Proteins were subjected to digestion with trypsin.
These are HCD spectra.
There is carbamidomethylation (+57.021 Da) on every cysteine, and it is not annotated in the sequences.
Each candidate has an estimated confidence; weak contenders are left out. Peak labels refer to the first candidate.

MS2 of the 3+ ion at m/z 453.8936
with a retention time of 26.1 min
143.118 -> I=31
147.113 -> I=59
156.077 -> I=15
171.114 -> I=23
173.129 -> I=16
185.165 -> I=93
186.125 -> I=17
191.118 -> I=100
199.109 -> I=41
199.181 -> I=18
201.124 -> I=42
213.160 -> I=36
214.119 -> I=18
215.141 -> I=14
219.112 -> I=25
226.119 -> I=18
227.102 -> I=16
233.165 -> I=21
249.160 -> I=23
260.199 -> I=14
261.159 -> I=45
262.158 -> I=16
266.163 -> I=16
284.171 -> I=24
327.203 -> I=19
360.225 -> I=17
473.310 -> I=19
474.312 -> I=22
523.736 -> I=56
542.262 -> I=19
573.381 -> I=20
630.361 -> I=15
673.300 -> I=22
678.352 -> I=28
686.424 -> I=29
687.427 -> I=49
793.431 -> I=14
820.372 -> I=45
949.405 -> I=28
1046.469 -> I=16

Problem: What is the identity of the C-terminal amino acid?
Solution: It is lysine (K).

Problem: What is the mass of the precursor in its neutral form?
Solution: First m/z − 1.00728, then × 3: 1358.659 Da.

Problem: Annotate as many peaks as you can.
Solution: {"147.113": "y(1) +K", "284.171": "y(2) +H", "542.262": "y(4) +EE", "673.300": "y(5) +M", "820.372": "y(6) +F", "949.405": "y(7) +E", "1046.469": "y(8) +P", "523.736": "y(8) 2+", "213.160": "b(2) +VI", "266.163": "y(2)-H2O", "185.165": "a(2)"}

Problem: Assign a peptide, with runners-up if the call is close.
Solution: VITPEFMEEHK, very strong

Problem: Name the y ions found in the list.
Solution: y1, y2, y4, y5, y6, y7 and y8.

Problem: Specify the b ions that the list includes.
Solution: b2.

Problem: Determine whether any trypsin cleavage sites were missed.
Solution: Missed sites: 0.

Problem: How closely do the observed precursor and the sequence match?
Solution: Theoretical m/z 453.8920; mass error +3.6 ppm.